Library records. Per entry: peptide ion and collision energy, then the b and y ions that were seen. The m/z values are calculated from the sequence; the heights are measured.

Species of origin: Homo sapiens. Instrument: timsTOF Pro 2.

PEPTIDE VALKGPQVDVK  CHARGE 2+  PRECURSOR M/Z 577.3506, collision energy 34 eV
246.1812=645 "y2"
361.2082=402 "y3"
412.2918=414 "b4"
460.2766=367 "y4"
469.3133=207 "b5"
588.3351=308 "y5"
685.3879=681 "y6"
694.4246=249 "b7"
742.4094=1000 "y7"
793.4930=325 "b8"
870.5043=769 "y8"
908.5200=432 "b9"
983.5884=207 "y9"
1007.5884=254 "b10"
1054.6255=272 "y10"

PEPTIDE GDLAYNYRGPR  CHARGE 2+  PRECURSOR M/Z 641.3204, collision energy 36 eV
286.1397=580 "b3"
329.1932=568 "y3"
357.1768=420 "b4"
520.2402=1000 "b5"
996.5010=1000 "y8"
1010.4690=568 "b9"

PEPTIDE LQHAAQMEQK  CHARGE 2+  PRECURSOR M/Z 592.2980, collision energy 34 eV
379.2088=600 "b3"
404.2140=740 "y3"
450.2459=320 "b4"
535.2545=710 "y4"
649.3416=720 "b6"
734.3502=760 "y6"
780.3821=970 "b7"
805.3873=1000 "y7"
909.4247=500 "b8"
942.4462=830 "y8"
1037.4833=560 "b9"

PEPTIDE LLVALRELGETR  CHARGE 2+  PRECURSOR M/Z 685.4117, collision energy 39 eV
227.1754=720 "b2"
276.1666=573 "y2"
326.2438=357 "b3"
397.2809=1000 "b4"
462.2307=388 "y4"
510.3650=357 "b5"
575.3148=439 "y5"
666.4661=115 "b6"
704.3574=376 "y6"
795.5087=312 "b7"
908.5928=713 "b8"
965.6143=287 "b9"
1094.6569=446 "b10"
1195.7045=618 "b11"

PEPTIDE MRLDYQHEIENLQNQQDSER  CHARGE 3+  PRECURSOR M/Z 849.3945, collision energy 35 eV
201.1201=76 "b3++"
391.1936=328 "y3"
401.2329=689 "b3"
472.7240=613 "b7++"
506.2205=756 "y4"
537.2453=1000 "b8++"
593.7873=563 "b9++"
634.2791=597 "y5"
658.3086=613 "b10++"
679.3232=420 "b5"
762.3376=302 "y6"
771.8721=521 "b12++"
807.3818=479 "b6"
876.3806=445 "y7"
892.9229=521 "b14++"
944.4407=664 "b7"
956.9521=706 "b15++"
1004.4391=76 "y8"
1078.4949=639 "b17++"
1186.5322=714 "b19++"
1231.5662=681 "y10"
1429.6528=361 "b11"
1473.6929=202 "y12"

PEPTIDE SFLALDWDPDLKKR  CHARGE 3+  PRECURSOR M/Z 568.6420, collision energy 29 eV
235.1077=377 "b2"
348.1918=275 "b3"
378.7400=475 "y6++"
419.2289=546 "b4"
431.3089=407 "y3"
436.2534=403 "y7++"
529.2931=377 "y8++"
544.3929=169 "y4"
586.8066=318 "y9++"
643.3486=1000 "y10++"
678.8671=619 "y11++"
735.4092=415 "y12++"
756.4727=648 "y6"
871.4996=229 "y7"
1057.5789=263 "y8"
1172.6058=127 "y9"

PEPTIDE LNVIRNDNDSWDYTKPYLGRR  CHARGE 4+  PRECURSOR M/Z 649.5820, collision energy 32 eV
228.1343=292 "b2"
327.2027=649 "b3"
495.7958=861 "y8++"
501.3256=409 "y4"
527.7675=416 "b9++"
571.2834=591 "b10++"
577.3275=540 "y9++"
634.8409=1000 "y10++"
721.8366=898 "b12++"
727.8806=474 "y11++"
761.4417=956 "y6"
771.3966=861 "y12++"
803.3682=474 "b13++"
885.9315=438 "y14++"
990.5844=212 "y8"
1054.5276=657 "b9"
1141.5596=307 "b10"

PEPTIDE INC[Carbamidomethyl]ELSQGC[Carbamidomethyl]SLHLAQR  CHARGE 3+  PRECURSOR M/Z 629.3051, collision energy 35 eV
312.6824=375 "y5++"
374.2146=401 "y3"
388.1649=367 "b3"
487.2987=388 "y4"
492.7558=1000 "y8++"
517.2075=194 "b4"
521.2665=321 "y9++"
624.3576=612 "y5"
628.8118=591 "y11++"
685.3539=329 "y12++"
700.3083=266 "b12++"
737.4417=354 "y6"
792.3689=447 "b14++"
824.4737=245 "y7"
829.8905=359 "y14++"
856.3982=232 "b15++"
886.9120=228 "y15++"
902.4036=173 "b8"
984.5043=169 "y8"
1041.5259=232 "y9"
1169.5844=160 "y10"
1256.6165=198 "y11"

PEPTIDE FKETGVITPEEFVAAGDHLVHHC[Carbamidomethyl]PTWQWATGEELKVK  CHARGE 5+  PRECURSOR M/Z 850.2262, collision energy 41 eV
276.1707=330 "b2"
374.2762=339 "y3"
401.7371=628 "y7++"
405.2133=266 "b3"
438.7449=523 "b8++"
452.2609=362 "y8++"
487.3603=248 "y4"
506.2609=87 "b4"
551.7926=519 "b10++"
616.3139=564 "b11++"
616.4028=459 "y5"
644.8484=271 "y11++"
662.3508=509 "b6"
689.8481=1000 "b12++"
745.4454=239 "y6"
775.4349=362 "b7"
802.4669=615 "y7"
876.4825=656 "b8"
903.5146=491 "y8"
974.5517=312 "y9"
985.4831=353 "y16++"
1102.5779=243 "b10"
1103.5468=298 "y18++"
1160.6310=395 "y10"
1231.6205=202 "b11"
1314.6425=179 "y22++"
1378.6890=174 "b12"
1548.7944=41 "b14"